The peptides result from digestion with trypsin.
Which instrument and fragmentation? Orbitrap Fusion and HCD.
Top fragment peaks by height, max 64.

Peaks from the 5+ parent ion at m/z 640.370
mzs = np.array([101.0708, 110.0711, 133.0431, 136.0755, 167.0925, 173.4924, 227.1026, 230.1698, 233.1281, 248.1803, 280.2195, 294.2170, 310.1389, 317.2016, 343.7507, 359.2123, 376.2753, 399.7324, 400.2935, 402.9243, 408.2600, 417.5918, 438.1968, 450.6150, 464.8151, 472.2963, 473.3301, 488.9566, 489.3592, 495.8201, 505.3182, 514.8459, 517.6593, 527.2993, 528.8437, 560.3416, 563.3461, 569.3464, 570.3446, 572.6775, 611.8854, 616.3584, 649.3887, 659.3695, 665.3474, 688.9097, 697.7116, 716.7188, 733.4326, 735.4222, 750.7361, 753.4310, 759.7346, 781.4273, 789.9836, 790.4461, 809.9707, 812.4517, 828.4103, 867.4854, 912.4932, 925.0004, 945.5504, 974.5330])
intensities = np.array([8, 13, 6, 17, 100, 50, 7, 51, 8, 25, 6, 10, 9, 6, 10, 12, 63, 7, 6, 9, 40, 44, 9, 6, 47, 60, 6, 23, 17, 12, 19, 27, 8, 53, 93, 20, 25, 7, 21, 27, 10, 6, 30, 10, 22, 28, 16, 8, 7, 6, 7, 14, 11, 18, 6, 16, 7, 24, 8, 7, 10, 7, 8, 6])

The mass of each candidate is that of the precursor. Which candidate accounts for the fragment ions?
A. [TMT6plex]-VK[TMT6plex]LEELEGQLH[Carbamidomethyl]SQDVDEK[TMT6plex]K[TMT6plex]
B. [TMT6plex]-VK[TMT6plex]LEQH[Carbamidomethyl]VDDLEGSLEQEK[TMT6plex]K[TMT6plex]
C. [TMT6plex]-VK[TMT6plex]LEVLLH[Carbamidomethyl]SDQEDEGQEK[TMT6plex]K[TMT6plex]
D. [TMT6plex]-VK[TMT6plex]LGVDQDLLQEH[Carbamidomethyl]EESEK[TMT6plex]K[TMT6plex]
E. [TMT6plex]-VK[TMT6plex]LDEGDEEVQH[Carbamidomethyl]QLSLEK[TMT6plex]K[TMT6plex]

It's B: [TMT6plex]-VK[TMT6plex]LEQH[Carbamidomethyl]VDDLEGSLEQEK[TMT6plex]K[TMT6plex].

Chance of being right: 85%
Fragment assignments:
528.8437	b5^2
376.2753	y1
527.2993	b9^3
230.1698	whole tag
464.8151	b4^2
417.5918	b6^3
688.9097	y8^2
488.9566	b8^3
560.3416	y5^2
790.4461	b9^2
753.4310	y9^2
110.0711	Imm-H
495.8201	y4^2
343.7507	b2^2
101.0708	Imm-Q
867.4854	y11^2
925.0004	y12^2
809.9707	y10^2
450.6150	b7^3
974.5330	y13^2
400.2935	b3^2